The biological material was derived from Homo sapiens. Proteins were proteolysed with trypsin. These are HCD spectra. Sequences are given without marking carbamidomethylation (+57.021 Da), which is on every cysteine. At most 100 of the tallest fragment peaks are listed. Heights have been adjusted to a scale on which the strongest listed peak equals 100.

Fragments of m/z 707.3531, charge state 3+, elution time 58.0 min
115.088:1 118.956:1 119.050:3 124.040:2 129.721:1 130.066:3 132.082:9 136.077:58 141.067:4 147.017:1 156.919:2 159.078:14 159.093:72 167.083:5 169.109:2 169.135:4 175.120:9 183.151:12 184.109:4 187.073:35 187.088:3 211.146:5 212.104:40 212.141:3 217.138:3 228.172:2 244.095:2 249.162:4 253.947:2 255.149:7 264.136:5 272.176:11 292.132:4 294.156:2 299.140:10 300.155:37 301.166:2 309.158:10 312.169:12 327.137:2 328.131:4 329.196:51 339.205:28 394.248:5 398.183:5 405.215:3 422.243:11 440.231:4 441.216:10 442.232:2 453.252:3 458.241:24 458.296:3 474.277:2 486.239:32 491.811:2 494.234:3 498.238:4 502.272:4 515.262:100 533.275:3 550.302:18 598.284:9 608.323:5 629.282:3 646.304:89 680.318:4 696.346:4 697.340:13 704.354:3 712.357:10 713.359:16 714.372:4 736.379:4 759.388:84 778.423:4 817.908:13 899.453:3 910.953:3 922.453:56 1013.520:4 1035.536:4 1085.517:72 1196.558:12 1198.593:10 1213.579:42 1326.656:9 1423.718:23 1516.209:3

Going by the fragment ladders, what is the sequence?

Precursor neutral mass is 2119.037 Da (m/z 707.3531, charge state 3+).

y series | from C-terminus | start H2O + H+ (19.018):
y1 175.120: +156.102 = R
y2 272.176: +97.056 = P
y3 329.196: +57.020 = G
y4 458.241: +129.045 = E
y5 515.262: +57.021 = G
y6 646.304: +131.042 = M
y7 759.388: +113.084 = L/I
y8 922.453: +163.065 = Y
y9 1085.517: +163.064 = Y
y10 1213.579: +128.062 = Q
y11 1326.656: +113.077 = L/I
y12 1423.718: +97.062 = P
Spacing between the final y ion and MH+: 696.33 = an unread stretch

b ions in order from the N-terminus, measured from a proton (1.007):
b? 187.073: +186.066 = perhaps W, or A + D, or E + G (order unknown)
b? 300.155: +113.082 = L/I
b? 486.239: +186.084 = W
b? 697.340: +211.101 = perhaps N + P (order unknown)
b? 1035.536: +338.196 = an unread stretch
b? 1198.593: +163.057 = Y

These singly charged ions give only part of the sequence: [186.066]LW[211.101]PLQYYLMGEGPR. L stands for leucine or isoleucine, which have the same mass.

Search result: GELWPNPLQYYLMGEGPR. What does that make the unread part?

The gap of 186.066 is GE, calculated 186.064.
The gap of 211.101 is PN, calculated 211.096.
The whole peptide comes to 2119.020 Da, against 2119.037 measured.

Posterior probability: 99%
Peak labels: {"immonium Y": 136.077, "a2": 159.078, "immonium W": 159.093, "y1": 175.120, "internal PL-CO": 183.151, "internal PN-CO": 184.109, "b2": 187.073, "internal PL": 211.146, "internal PN": 212.104, "internal GEG": 244.095, "y2-NH3": 255.149, "internal QY-CO": 264.136, "y2": 272.176, "internal QY": 292.132, "internal YY-CO": 299.140, "b3": 300.155, "internal PNP": 309.158, "y3-NH3": 312.169, "internal YY": 327.137, "y3": 329.196, "internal PLQ": 339.205, "internal WPN": 398.183, "internal LQY": 405.215, "internal PNPL": 422.243, "y4-H2O": 440.231, "y4-NH3": 441.216, "internal NPLQ": 453.252, "y4": 458.241, "b4": 486.239, "y5-NH3": 498.238, "internal PLQY": 502.272, "y5": 515.262, "internal PNPLQ": 550.302, "y10-H2O++": 598.284, "y6-NH3": 629.282, "y6": 646.304, "b6": 697.340, "y12++": 712.357, "y7": 759.388, "internal PLQYYL": 778.423, "y14++": 817.908, "y15++": 910.953, "y8": 922.453, "b9": 1035.536, "y9": 1085.517, "y10-NH3": 1196.558, "b10": 1198.593, "y10": 1213.579, "y11": 1326.656, "y12": 1423.718}